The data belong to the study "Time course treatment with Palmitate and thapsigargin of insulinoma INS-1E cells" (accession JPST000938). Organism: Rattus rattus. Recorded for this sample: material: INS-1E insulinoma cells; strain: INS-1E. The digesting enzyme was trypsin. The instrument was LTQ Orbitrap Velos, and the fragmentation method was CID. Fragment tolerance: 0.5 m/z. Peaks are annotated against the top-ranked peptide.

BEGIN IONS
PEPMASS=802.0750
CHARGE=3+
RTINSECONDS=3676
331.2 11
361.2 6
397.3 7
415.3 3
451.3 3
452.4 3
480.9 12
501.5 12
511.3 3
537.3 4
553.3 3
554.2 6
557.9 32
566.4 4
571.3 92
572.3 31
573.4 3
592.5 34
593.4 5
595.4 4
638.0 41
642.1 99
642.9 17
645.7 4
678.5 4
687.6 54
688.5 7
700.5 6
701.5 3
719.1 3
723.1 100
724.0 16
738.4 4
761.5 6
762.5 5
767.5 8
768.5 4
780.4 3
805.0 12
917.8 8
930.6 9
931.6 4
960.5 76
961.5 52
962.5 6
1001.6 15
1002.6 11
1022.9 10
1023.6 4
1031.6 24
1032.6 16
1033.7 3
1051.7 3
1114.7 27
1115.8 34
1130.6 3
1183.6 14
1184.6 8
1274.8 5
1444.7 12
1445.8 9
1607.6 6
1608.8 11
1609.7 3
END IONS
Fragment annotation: y3 (361.2), y5 (571.3), y6 (700.5), y8 (960.5), y8^2+ (480.9), y9 (1031.6), y10 (1130.6), y11^2+ (645.7), b1 (452.4), b4 (767.5), b5 (930.6), b6 (1001.6), b6^2+ (501.5), b7 (1114.7), b7^2+ (557.9), b8 (1274.8), b8^2+ (638.0), b9^2+ (687.6), b10 (1444.7), b10^2+ (723.1), b13^2+ (917.8), b15^2+ (1022.9), b17^2+ (1115.8), y5-H2O (553.3), y5-NH3 (554.2), y7-NH3 (780.4), b9-H2O^2+ (678.5), a2 (511.3), y5 isotope (572.3), y6 isotope (701.5), b4 isotope (768.5), b5 isotope (931.6), y8 isotope (961.5), b6 isotope (1002.6), y9 isotope (1032.6), b10 isotope (1445.8)
Likeliest peptide: [iTRAQ8plex]-FSDIYALC[Carbamidomethyl]VAYPEPLGER
Estimated confidence: 99%
Alternatives: none
Molecular formula: C103[13C]7H166N25[15N]O32S; Error: -2.3 ppm; Backbone bonds with an ion: 12 of 17; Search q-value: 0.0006; Measured neutral mass: 2403.203 Da; Residues whose order the peaks leave open: S2-I4, Y11-P12, P14-L15, G16-E17